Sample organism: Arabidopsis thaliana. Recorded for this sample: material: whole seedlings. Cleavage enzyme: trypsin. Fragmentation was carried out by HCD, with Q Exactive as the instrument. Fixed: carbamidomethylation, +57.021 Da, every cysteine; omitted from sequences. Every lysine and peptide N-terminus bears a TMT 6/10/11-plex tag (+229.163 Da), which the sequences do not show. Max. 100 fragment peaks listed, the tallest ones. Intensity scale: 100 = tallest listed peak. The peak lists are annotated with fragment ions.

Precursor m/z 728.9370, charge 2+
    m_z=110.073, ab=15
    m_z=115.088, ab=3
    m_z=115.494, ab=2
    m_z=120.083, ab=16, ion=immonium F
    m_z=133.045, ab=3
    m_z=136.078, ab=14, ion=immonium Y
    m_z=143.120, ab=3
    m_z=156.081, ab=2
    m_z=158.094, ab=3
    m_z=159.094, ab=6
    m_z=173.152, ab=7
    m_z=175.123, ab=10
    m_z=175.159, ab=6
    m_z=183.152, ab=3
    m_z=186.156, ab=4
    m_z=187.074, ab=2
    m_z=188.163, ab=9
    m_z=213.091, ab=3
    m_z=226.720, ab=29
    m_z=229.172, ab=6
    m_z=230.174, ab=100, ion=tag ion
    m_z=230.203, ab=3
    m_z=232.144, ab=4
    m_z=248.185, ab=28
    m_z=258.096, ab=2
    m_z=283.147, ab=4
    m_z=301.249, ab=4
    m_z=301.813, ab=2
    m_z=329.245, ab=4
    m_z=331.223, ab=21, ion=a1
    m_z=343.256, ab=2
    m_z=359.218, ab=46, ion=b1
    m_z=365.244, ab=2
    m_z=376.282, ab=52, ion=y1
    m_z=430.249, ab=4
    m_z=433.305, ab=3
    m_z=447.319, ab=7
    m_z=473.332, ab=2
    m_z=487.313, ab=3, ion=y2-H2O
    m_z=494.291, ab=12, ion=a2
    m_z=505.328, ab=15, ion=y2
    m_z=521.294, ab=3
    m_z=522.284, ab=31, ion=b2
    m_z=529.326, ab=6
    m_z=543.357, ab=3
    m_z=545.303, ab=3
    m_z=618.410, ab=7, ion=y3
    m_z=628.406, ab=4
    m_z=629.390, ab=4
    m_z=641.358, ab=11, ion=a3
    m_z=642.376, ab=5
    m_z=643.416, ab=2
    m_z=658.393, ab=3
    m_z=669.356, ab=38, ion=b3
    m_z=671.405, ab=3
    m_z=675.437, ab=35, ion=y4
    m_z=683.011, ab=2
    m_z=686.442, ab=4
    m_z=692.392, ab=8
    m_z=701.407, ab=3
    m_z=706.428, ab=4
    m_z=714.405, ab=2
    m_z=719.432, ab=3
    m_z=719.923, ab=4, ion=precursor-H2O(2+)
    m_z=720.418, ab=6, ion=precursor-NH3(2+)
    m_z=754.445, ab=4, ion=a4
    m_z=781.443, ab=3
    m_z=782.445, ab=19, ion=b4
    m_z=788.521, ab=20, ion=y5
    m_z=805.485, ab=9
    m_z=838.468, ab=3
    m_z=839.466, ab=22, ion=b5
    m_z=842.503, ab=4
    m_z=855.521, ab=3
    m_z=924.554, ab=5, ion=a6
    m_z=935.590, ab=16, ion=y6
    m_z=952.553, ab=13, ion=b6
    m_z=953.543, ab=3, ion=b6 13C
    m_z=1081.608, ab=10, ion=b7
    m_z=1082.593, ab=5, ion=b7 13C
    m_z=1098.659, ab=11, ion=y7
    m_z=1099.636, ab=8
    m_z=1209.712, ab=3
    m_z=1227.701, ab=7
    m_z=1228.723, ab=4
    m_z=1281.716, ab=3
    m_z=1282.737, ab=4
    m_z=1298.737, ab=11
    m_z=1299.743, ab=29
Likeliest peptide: Q[+0.9840]YFLGLEK (firm, 99%)
Mods: deamidation on Q1
Theoretical neutral mass: 1455.8379 Da
Mass error: +14.8 ppm
Share of listed intensity explained: 61%
Bonds covered: 7 of 7
From protein: Photosystem I chlorophyll a/b-binding protein 3-1, chloroplastic (LHCA3, Q9SY97)
Taxon: Arabidopsis thaliana
Observed mass: 1455.859 Da
Order taken from the database: none